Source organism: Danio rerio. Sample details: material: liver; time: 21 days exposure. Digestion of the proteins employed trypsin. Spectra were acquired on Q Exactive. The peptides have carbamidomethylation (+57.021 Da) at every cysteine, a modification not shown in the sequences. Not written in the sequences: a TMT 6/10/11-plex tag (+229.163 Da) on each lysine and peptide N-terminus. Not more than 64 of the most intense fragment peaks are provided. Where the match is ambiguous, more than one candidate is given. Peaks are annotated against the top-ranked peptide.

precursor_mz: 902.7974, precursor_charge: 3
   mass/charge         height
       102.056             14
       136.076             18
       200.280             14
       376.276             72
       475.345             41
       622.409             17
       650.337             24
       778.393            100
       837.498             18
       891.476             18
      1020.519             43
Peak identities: b4 (778.393), y1 (376.276), b6 (1020.519), y2 (475.345), b3 (650.337), imm(Y) (136.076), b5 (891.476), y5 (837.498), y3 (622.409), imm(E) (102.056)
ID: YQEQLETELDEVYTNFVK
Estimated confidence: 0.90
Monoisotopic mass: 2705.3842 Da
Mass error: -5.1 ppm
Share of listed intensity explained: 96%
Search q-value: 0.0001
Protein match: Atl2 protein (atl2, A8KAZ3)
Protein's organism: Danio rerio
Neutral mass: 2705.370 Da
Residues whose order the peaks leave open: Y1-E3, T7-Y13, T14-N15